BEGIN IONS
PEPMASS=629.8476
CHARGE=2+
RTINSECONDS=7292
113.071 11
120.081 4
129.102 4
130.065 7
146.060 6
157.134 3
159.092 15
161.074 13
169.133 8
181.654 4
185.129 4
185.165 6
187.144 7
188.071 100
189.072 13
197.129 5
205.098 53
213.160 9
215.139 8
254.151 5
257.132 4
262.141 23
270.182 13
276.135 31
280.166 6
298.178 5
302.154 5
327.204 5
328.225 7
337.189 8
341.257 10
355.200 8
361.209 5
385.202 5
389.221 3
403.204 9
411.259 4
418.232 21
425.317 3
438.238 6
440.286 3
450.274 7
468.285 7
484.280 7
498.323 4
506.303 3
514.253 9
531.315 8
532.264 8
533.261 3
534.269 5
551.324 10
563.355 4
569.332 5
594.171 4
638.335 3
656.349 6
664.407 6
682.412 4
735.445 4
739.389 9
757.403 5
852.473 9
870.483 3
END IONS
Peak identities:
y1 205.098
y2 276.135
imm W 159.092
a2 161.074
b2 189.072
b9-H2O 852.473
b8-H2O 739.389
b4 403.204
internal TGPV 355.200
internal TIL 328.225
b7 656.349
internal PVT-H2O 280.166
internal GPV 254.151
b3 302.154
internal PVT 298.178
b8 757.403
b9 870.483
b7-H2O 638.335
y3 389.221
Shortlist: {"GMLTGPVTILAW": "99%"}
PTMs: none
Elemental formula: C59H95N13O15S
Precursor error: +1.2 ppm
Matched intensity: 35%
Bonds covered: 8 of 11
From protein: 5-methyltetrahydropteroyltriglutamate--homocysteine methyltransferase (metE, P9WK07)
Location: 556-567
Protein's organism: Mycobacterium tuberculosis
Specificity: one end was not made by the enzyme
Stretches of unproven order: G1-M2, G5-V7

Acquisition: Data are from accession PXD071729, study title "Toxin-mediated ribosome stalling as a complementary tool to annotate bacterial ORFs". This sample is of Mycobacterium tuberculosis H37Rv origin. For digestion, trypsin was used. Measurements were performed with Orbitrap Eclipse as the instrument.